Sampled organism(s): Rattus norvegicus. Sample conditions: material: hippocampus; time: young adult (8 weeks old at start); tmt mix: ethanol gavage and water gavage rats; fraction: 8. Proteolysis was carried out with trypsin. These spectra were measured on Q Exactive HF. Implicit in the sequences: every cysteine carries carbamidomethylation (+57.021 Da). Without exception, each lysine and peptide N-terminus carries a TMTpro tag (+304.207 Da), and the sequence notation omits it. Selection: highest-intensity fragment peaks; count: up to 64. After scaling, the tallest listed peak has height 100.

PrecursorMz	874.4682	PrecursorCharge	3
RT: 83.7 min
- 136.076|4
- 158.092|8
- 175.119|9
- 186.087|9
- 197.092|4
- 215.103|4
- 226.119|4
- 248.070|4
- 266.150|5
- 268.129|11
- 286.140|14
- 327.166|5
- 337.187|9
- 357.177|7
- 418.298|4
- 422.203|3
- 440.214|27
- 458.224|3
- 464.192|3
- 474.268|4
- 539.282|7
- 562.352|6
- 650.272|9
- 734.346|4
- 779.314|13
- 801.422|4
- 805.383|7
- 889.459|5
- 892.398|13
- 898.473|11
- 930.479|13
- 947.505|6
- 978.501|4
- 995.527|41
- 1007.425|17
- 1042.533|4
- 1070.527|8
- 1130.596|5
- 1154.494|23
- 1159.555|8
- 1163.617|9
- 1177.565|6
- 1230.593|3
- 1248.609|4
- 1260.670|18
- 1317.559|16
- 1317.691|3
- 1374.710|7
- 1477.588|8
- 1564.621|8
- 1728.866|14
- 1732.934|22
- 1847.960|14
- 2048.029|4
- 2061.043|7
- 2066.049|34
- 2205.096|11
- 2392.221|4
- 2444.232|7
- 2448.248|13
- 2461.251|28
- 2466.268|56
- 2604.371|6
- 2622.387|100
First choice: LGSPDDSNSALLSLPGYRPTTR
Confidence: fairly confident, 90%
Alternatives: -
Modified residues: only the fixed ones
Formula: C107[13C]7H186N30[15N]2O38
Monoisotopic mass: 2620.3781 Da
Mass error: +1.8 ppm
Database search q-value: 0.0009
Source protein: Nuclear mitotic apparatus protein 1 (Numa1, F1LW91)
Location: 1854-1875
Protein's organism: Rattus norvegicus
Observed mass: 2620.383 Da
Fragment ions:
* 136.076 = imm(Y)
* 158.092 = y1-NH3+
* 175.119 = y1+
* 418.298 = b1+
* 474.268 = y4+
* 562.352 = b3+
* 889.459 = b6+
* 930.479 = y8-NH3+
* 947.505 = y8+
* 1130.596 = y10-NH3+
* 1159.555 = b9-H2O+
* 1177.565 = b9+
* 1230.593 = b10-H2O+
* 1248.609 = b10+
* 1732.934 = y16+
* 1847.960 = y17+